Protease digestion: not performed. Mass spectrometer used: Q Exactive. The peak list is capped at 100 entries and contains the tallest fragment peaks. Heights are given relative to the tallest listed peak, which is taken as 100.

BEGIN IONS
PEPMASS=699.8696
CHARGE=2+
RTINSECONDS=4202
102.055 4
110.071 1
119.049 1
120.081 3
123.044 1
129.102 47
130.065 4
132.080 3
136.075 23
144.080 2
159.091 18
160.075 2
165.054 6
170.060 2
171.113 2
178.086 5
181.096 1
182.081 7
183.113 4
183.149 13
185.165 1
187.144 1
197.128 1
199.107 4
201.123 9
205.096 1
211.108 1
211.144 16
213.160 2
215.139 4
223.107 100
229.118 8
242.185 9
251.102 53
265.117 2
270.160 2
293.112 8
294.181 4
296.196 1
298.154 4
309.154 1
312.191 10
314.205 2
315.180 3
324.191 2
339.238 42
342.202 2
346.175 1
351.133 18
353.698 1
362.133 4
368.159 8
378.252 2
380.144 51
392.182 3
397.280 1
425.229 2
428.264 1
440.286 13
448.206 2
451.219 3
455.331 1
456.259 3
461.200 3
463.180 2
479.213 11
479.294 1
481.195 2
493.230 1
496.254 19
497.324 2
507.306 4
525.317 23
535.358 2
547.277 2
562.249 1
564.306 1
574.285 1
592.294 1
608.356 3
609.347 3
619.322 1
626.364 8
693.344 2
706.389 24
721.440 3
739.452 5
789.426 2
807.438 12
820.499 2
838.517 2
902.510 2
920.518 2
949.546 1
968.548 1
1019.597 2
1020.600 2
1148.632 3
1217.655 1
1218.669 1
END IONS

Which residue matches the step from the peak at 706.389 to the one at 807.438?
The match is threonine (T): gap 101.049, residue mass 101.048.

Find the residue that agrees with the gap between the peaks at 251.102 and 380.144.
Peak-to-peak difference 129.042; matches glutamate (E), residue mass 129.043.

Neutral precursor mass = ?
1397.725 Da [(m/z − 1.00728) × 2].

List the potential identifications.
SYEVLTPLKWY 99%

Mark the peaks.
{"102.055": "Imm-E", "136.075": "Imm-Y", "159.091": "Imm-W", "171.113": "int. TP-CO", "181.096": "int. TP-H2O", "182.081": "y1", "183.149": "int. PL-CO", "185.165": "int. VL-CO", "187.144": "int. LT-CO", "197.128": "int. LT-H2O", "199.107": "int. TP", "201.123": "int. EV-CO", "211.108": "int. EV-H2O", "211.144": "int. PL", "213.160": "int. VL", "215.139": "int. LT", "223.107": "a2", "229.118": "int. EV", "242.185": "int. LK", "251.102": "b2", "265.117": "int. YE-CO", "293.112": "int. YE", "294.181": "int. LTP-H2O", "296.196": "int. VLT-H2O", "312.191": "int. LTP", "314.205": "int. VLT", "315.180": "int. KW", "324.191": "int. EVL-H2O", "339.238": "int. PLK", "342.202": "int. EVL", "353.698": "y5(2+)", "362.133": "b3-H2O", "368.159": "y2", "380.144": "b3", "392.182": "int. YEV", "428.264": "int. LKW", "440.286": "int. TPLK", "451.219": "a4", "461.200": "b4-H2O", "479.213": "b4", "496.254": "y3", "525.317": "int. PLKW", "574.285": "b5-H2O", "592.294": "b5", "693.344": "b6", "706.389": "y5", "789.426": "y6-H2O", "807.438": "y6", "902.510": "y7-H2O", "920.518": "y7", "1019.597": "y8", "1020.600": "y8 M+1", "1148.632": "y9", "1217.655": "b10"}

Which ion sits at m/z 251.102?
m/z 251.102 is identified as b2, representing the first 2 residues (SY), charge 1+.

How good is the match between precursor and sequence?
The m/z calculates to 699.8688, so the error is +1.1 ppm.